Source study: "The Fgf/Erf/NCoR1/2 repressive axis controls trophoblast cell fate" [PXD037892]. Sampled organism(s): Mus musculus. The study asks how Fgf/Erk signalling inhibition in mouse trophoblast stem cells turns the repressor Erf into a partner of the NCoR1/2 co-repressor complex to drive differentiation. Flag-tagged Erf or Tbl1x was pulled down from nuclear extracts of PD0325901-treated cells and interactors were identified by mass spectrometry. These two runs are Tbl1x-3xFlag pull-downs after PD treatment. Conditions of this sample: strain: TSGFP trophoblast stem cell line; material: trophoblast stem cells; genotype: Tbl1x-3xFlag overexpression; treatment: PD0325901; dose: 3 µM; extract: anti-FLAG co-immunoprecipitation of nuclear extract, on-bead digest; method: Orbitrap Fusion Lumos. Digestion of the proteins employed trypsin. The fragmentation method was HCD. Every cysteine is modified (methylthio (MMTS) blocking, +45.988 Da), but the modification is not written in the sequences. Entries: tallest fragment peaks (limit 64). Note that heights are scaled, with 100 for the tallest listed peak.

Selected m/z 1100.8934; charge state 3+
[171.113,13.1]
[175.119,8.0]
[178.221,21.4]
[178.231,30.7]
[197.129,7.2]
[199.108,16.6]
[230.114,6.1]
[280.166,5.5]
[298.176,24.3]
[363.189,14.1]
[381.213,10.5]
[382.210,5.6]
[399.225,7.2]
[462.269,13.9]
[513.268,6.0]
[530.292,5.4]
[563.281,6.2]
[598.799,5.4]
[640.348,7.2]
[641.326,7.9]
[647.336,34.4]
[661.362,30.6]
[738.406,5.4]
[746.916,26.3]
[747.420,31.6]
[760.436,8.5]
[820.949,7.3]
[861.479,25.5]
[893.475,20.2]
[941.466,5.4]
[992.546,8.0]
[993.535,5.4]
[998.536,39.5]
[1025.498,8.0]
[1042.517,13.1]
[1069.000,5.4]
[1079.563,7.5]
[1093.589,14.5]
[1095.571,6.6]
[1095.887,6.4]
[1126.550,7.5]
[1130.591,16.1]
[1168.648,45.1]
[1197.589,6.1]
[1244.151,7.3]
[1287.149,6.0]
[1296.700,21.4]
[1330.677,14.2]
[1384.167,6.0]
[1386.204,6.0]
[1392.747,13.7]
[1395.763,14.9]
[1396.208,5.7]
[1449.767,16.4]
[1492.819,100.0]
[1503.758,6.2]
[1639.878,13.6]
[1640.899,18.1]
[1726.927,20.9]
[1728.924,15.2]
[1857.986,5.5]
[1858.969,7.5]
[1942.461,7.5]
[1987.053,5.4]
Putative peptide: TPVTNQSSNLTATQMSFPVQGIHTVAQTVSR, 0.99
Calculated mass: 3299.6568 Da
Error: +0.5 ppm
Explained intensity: 65%
Backbone bonds with an ion: 21 of 30
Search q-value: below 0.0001
Source protein: AT-rich interactive domain-containing protein 2 (Arid2, E9Q7E2)
Position in protein: 653-683
Peak identities: 175.119 [y1]; 462.269 [y4]; 661.362 [y6]; 760.436 [y7]; 861.479 [y8]; 998.536 [y9]; 1168.648 [y11]; 1296.700 [y12]; 1395.763 [y13]; 1492.819 [y14]; 746.916 [y14 2+]; 1639.878 [y15]; 1726.927 [y16]; 1857.986 [y17]; 1079.563 [y20 2+]; 1287.149 [y24 2+]; 1330.677 [y25 2+]; 199.108 [b2]; 298.176 [b3]; 399.225 [b4]; 513.268 [b5]; 641.326 [b6]; 1042.517 [b10]; 640.348 [y12-NH3 2+]; 738.406 [y14-NH3 2+]; 1386.204 [y26-NH3 2+]; 280.166 [b3-H2O]; 381.213 [b4-H2O]; 1025.498 [b10-NH3]; 1126.550 [b11-NH3]; 1197.589 [b12-NH3]; 171.113 [a2]; 197.129 [int. PV]; 230.114 [int. TQ]; 382.210 [int. PVQG]; 747.420 [y14 2+ isotope]